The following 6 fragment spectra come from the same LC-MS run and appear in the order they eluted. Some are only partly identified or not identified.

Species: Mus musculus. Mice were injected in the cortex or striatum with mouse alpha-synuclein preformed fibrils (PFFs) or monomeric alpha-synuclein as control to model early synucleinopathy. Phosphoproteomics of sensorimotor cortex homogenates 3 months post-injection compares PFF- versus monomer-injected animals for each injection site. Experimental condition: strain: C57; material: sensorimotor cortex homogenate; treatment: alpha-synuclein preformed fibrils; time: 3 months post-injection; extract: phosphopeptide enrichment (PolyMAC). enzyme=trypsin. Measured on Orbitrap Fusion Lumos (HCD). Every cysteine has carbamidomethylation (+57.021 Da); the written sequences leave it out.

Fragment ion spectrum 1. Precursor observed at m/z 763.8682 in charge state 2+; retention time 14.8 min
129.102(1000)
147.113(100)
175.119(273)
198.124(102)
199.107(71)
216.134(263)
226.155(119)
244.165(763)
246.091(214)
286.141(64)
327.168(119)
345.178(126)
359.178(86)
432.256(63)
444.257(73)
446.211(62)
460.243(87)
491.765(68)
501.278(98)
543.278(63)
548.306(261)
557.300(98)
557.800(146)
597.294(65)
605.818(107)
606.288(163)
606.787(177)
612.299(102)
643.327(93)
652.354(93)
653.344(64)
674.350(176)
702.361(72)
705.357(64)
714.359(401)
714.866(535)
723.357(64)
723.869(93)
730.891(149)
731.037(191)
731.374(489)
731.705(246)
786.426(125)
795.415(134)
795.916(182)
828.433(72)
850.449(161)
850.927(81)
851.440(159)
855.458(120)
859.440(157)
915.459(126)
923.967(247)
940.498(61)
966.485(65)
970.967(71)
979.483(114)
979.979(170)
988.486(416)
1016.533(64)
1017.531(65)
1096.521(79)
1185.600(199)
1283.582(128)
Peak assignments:
147.113 y1+ +K
244.165 y2+ +P
460.243 y4+ +TD
786.426 y7+ +PTK
246.091 b2+ +MN
359.178 b3+ +L
446.211 b4+ +S
1283.582 b11+
129.102 y1-H2O+
226.155 y2-H2O+
855.458 y8-H3PO4+
643.327 b6-H3PO4+
1185.600 b11-H3PO4+
714.866 precursor-H3PO4++
327.168 internal KTD-H2O
345.178 internal KTD
543.278 internal PTKTD
Candidate peptides:
1. MNLSKS(ph)PTKTDPK | 85%
2. MNLSKSPT(ph)KTDPK | 10%
The fragments leave the site open.

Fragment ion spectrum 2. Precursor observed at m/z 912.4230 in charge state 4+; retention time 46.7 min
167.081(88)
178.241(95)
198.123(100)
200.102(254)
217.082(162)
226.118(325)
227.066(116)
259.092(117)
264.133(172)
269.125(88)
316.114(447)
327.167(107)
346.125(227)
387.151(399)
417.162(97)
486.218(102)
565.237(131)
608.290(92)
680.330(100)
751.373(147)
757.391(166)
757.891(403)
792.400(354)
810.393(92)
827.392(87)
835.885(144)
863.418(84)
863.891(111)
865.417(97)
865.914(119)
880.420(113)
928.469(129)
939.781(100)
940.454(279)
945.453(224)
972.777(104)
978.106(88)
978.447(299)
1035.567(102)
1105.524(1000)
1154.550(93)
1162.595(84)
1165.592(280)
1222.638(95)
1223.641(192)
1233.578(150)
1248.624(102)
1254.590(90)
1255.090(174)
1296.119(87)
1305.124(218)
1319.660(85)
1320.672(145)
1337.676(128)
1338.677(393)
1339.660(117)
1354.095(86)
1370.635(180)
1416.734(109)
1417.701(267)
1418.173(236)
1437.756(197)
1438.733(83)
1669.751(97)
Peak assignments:
226.118 y3++ +FER
680.330 y5+ +TQ
751.373 y6+ +A
880.420 y7+ +E
1105.524 y9+ +PQ
1233.578 y10+ +Q
1370.635 y11+ +H
1669.751 y14+ +PSD
1354.095 y24++
978.106 y26+++ +PQ
200.102 b3+ +AGA
940.454 b10+
608.290 y10-H2O++
1154.550 y21-H3PO4++
1254.590 y23-H3PO4++
1305.124 y24-H3PO4++
1417.701 y26-H3PO4++
327.167 internal PQT
346.125 internal SEE
417.162 internal ASEE
565.237 internal PSDHQ
978.447 y26+++ isotope
1255.090 y23-H3PO4++ isotope
Candidate peptides:
1. AGAASEEVPQTSLSSARPGT(ph)PSDHQPQEATQFER | 30%
2. AGAASEEVPQTSLS(ph)SARPGTPSDHQPQEATQFER | 25%
3. AGAASEEVPQTSLSS(ph)ARPGTPSDHQPQEATQFER | 20%
4. AGAASEEVPQTS(ph)LSSARPGTPSDHQPQEATQFER | 10%
The fragments leave the site open.

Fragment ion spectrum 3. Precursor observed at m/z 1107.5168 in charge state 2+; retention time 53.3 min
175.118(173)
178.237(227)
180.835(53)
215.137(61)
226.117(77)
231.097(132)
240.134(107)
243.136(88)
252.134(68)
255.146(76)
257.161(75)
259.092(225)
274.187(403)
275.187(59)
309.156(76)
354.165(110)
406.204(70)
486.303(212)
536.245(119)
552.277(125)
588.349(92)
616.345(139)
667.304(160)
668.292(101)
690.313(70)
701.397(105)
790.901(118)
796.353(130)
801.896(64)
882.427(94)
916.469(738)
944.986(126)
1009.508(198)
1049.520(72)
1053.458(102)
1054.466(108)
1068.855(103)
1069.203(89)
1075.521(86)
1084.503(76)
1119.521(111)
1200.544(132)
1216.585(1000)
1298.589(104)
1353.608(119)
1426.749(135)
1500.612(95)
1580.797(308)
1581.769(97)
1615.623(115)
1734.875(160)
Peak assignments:
175.118 y1+ +R
406.204 y4+ +SGS
667.304 y7+ +SSS
1119.521 y12+
1216.585 y13+ +P
1426.749 y15+ +PL
1580.797 y17+ +PG
790.901 y17++
1734.875 y19+ +PG
916.469 y20++ +P
944.986 y21++ +G
536.245 b7-H3PO4+
690.313 b9-H3PO4+
226.117 internal PQ
252.134 internal GPP
309.156 internal GGPP
Candidate peptides:
1. S(ph)TGGPPGPGPLPGPQGLSSSSGSR | 70%
2. ST(ph)GGPPGPGPLPGPQGLSSSSGSR | 20%
The fragments leave the site open.

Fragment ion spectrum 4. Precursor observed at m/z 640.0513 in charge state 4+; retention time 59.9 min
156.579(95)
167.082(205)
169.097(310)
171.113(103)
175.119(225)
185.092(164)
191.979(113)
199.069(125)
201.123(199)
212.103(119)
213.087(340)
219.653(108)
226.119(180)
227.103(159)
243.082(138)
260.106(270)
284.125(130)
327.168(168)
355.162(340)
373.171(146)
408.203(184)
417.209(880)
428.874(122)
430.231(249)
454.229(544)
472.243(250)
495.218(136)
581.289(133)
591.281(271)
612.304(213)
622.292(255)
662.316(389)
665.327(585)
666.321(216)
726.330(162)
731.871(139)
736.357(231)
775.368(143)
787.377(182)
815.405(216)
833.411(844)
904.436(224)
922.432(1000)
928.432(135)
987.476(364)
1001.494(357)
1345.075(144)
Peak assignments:
175.119 y1+ +R
665.327 y6+
736.357 y7+ +A
833.411 y8+ +P
417.209 y8++
904.436 y9+ +A
1001.494 y10+ +P
622.292 y24++++
373.171 b4+
472.243 b5+ +V
815.405 y8-H2O+
408.203 y8-H2O++
928.432 y18-H2O++
355.162 b4-H2O+
454.229 b5-H2O+
666.321 b7-H2O+
169.097 internal AP
185.092 internal PD-CO
201.123 internal TV
213.087 internal PD
327.168 internal APAS
Candidate peptides:
1. AAETVPDLPS(ph)PPTEAPAPASNTSTR | 80%
2. AAETVPDLPSPPT(ph)EAPAPASNTSTR | 5%
The fragments leave the site open.

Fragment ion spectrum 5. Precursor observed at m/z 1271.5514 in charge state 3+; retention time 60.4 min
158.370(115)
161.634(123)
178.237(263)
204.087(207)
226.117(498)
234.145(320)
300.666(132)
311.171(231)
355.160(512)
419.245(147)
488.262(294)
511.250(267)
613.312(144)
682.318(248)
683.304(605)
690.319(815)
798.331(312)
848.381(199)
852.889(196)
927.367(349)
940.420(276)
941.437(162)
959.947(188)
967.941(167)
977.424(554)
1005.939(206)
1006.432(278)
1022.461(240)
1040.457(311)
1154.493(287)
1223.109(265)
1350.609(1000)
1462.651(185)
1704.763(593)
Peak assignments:
234.145 y2+ +SK
511.250 y4+ +NY
683.304 y6+ +GD
798.331 y7+ +D
927.367 y8+ +E
1040.457 y9+ +I
1154.493 y10+ +N
1350.609 y12+ +PV
1704.763 y15+ +PQE
852.889 y15++
419.245 b3+ +RYV
1022.461 y9-H2O+
1462.651 y13-NH3+
488.262 b4-H3PO4+
690.319 b6-H3PO4+
848.381 b8-H3PO4+
977.424 b9-H3PO4+
682.318 b12-H3PO4++
940.420 b17-H3PO4++
1005.939 b18-H3PO4++
226.117 internal PQ
311.171 internal PVN
355.160 internal PQE
1006.432 b18-H3PO4++ isotope
Candidate peptides:
1. RYVS(ph)SDGTEKEEVTMQGMPQEPVNIEDGDNYSK | 70%
2. RYVSS(ph)DGTEKEEVTMQGMPQEPVNIEDGDNYSK | 25%
The fragments leave the site open.

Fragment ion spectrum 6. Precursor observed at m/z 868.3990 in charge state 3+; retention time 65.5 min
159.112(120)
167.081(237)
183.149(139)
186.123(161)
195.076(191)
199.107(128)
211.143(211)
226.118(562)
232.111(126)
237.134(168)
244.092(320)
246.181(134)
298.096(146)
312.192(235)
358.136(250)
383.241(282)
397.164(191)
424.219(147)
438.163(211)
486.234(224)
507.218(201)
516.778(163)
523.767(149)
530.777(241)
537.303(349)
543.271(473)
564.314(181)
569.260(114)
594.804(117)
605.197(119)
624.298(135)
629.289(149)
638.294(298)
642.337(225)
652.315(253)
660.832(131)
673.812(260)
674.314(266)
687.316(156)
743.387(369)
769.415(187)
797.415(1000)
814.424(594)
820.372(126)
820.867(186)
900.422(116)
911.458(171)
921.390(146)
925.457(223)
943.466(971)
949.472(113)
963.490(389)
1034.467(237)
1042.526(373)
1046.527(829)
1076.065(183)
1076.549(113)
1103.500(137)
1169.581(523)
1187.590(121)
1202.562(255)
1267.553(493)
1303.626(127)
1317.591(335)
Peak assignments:
246.181 y2+ +VK
383.241 y3+ +H
543.271 y4+ +C
642.337 y5+ +V
743.387 y6+ +T
814.424 y7+ +A
943.466 y8+ +E
1042.526 y9+ +V
1202.562 y10+ +C
1317.591 y11+ +D
211.143 b2+ +LP
312.192 b3+ +T
537.303 b5+ +PQ
797.415 b7+ +PY
925.457 y8-H2O+
963.490 b9-H3PO4+
1303.626 b12-H3PO4+
183.149 a2+
199.107 internal PT
226.118 internal PQ
237.134 internal HV
244.092 internal QD
298.096 internal CH
397.164 internal VCH
424.219 internal PTPQ
486.234 internal PQPY
605.197 internal PS(ph)PQD
Candidate peptides:
1. LPTPQPYPS(ph)PQDCVEATVCHVK | 90%